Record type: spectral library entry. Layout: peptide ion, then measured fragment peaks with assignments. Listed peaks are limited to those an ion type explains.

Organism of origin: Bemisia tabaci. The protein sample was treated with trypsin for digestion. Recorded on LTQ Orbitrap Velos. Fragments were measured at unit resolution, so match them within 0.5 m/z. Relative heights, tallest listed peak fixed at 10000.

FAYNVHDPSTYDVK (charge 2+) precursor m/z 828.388
'246.26': 491 y2
'496.07': 607 b4
'524.32': 645 y4
'567.24': 831 a5
'578.24': 1016 b5-NH3
'595.29': 1511 b5
'638.04': 1017 y11^2
'704.38': 665 a6
'705.93': 1436 b12^2
'719.52': 4146 y12^2
'732.28': 2769 b6
'733.31': 865 b6 M+1
'791.37': 580 y7-H2O
'809.35': 10000 y7
'810.41': 5269 y7 M+1
'819.57': 2766 p-H2O^2
'847.33': 5840 b7
'848.35': 2137 b7 M+1
'924.36': 3420 y8
'925.33': 1364 y8 M+1
'1061.32': 6982 y9
'1062.32': 3887 y9 M+1
'1160.40': 1181 y10
'1161.44': 587 y10 M+1
'1274.45': 563 y11
'1295.36': 525 b11
'1410.38': 3804 b12
'1411.38': 3059 b12 M+1
'1509.40': 1096 b13
'1510.44': 789 b13 M+1
How sure: high

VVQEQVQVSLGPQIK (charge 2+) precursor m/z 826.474
'485.35': 7378 y4 or y9^2
'542.27': 7349 y5
'584.22': 1505 b5
'655.33': 3884 y6
'666.41': 802 b6-NH3
'683.31': 3289 b6
'718.45': 1412 y13-H2O^2
'727.47': 2280 y13^2
'742.41': 10000 y7
'743.52': 1427 y7 M+1
'776.89': 786 y14^2
'811.36': 2830 b7
'817.41': 1059 p-H2O^2
'841.48': 4558 y8
'893.40': 1469 b8-NH3
'910.37': 7300 b8
'911.43': 940 b8 M+1
'969.47': 5557 y9
'970.46': 913 y9 M+1
'979.43': 1151 b9-H2O
'997.37': 1515 b9
'998.39': 709 b9 M+1
'1068.46': 2443 y10
'1069.60': 726 y10 M+1
'1110.46': 1703 b10
'1167.42': 6929 b11
'1168.54': 1820 b11 M+1
'1196.54': 977 y11
'1325.58': 1147 y12
How sure: high